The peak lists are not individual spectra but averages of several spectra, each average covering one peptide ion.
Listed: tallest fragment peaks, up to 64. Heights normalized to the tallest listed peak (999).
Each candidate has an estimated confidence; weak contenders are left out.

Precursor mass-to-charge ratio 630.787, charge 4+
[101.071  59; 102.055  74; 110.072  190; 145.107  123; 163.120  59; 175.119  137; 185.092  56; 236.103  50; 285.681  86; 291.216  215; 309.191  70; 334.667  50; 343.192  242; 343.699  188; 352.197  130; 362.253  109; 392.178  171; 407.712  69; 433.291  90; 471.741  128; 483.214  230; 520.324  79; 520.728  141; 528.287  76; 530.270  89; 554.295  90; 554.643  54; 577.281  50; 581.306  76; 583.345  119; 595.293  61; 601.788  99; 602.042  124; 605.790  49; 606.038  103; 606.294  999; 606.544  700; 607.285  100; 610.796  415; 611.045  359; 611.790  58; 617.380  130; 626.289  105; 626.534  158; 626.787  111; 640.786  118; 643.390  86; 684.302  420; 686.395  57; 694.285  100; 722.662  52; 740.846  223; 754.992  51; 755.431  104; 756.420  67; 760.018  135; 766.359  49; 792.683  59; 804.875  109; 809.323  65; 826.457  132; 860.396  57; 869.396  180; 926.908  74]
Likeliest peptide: (itraq4)-LS(ph)RSDEQLSSLDRDSGQC(cam)SR (confidence 65%); else (itraq4)-LSRS(ph)DEQLSSLDRDSGQC(cam)SR (confidence 35%)
The site of the modification is ambiguous.
Peak identities (top candidate):
175.119: y_1
694.285: y_6
809.323: y_7
483.214: y_8(2+)
640.786: y_11(2+)
684.302: y_12(2+)
740.846: y_13(2+)
804.875: y_14(2+)
869.396: y_15(2+)
926.908: y_16(2+)
754.992: y_19(3+)
334.667: b_4(2+)
392.178: b_5(2+)
520.728: b_7(2+)
860.396: y_15-18(2+)
285.681: b_4-98(2+)
343.192: b_5-98(2+)
407.712: b_6-98(2+)
471.741: b_7-98(2+)
528.287: b_8-98(2+)
611.790: b_9-18(2+)
606.294: p-98(4+)
626.289: p-18(4+)
626.534: p-17(4+)
101.071: immonium Q
102.055: immonium E
145.107: tag ion
343.699: b_5-98(2+) M+1
606.544: p-98(4+) M+1
626.787: p-17(4+) M+1

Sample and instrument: Species of origin: Mus musculus. The data were collected using HCD fragmentation.